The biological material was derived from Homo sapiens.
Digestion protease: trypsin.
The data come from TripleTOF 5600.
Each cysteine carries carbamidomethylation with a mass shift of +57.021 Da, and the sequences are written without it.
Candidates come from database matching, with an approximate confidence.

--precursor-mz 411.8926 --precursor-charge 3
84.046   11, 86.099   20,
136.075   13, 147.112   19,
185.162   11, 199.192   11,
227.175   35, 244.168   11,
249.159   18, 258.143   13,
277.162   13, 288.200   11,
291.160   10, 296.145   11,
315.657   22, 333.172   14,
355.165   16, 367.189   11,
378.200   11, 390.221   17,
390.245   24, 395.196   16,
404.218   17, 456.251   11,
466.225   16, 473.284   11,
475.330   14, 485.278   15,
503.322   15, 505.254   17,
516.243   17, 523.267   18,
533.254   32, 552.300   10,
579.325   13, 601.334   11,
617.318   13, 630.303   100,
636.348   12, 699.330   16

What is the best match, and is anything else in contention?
{"ILYLTPEQEK": "99%"}

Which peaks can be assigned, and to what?
- 84.046: Imm-E-H2O
- 136.075: Imm-Y
- 147.112: y1
- 227.175: b2
- 258.143: y2-H2O
- 315.657: y5²⁺
- 378.200: YLT internal
- 404.218: y3
- 503.322: b4
- 533.254: y4
- 630.303: y5

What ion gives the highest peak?
What appears at m/z 630.303 is y5, namely the last 5 residues (PEQEK), charge 1+.

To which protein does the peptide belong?
Eukaryotic peptide chain release factor subunit 1 (ETF1, P62495), residues 343 to 352.

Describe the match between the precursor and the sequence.
theoretical_mz=411.8957; error=-7.5 ppm.